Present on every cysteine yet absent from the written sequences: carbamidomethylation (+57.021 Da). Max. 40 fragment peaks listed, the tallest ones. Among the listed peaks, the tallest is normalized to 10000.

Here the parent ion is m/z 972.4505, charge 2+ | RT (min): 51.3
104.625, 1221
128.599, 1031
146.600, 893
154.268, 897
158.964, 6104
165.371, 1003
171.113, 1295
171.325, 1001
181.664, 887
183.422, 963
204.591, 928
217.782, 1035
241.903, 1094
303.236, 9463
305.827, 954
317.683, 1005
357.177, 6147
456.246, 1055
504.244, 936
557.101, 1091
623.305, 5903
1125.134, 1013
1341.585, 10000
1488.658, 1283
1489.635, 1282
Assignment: VAADVFPEAEYEPESYK - probable, 90%
Mass error: +1.4 ppm
Bonds covered: 5 of 16
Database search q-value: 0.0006
From protein: Trigger factor (tig, Q55511)
Protein's organism: Synechocystis sp.
Stretches of unproven order: V1-A2, A3-D4, P7-E12, P13-K17
Ions assigned: b2 (171.113); b4 (357.177); b5 (456.246); y5 (623.305); y11 (1341.585); y12 (1488.658)

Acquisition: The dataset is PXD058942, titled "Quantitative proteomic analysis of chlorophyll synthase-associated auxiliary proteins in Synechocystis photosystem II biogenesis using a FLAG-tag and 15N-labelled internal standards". Origin (species): Synechocystis sp. PCC 6803. Sample details: strain: FLAG-ChlG/ΔchlG/ΔhliC; genotype: FLAG-tagged ChlG, chlG deletion, hliC knockout; material: thylakoid membranes; treatment: high light (300 µmol photons m-2 s-1); time: 2 h high light; medium: BG11; extract: anti-FLAG pulldown of FLAG-ChlG complexes. The protease here was trypsin. Acquisition was done on Q Exactive HF.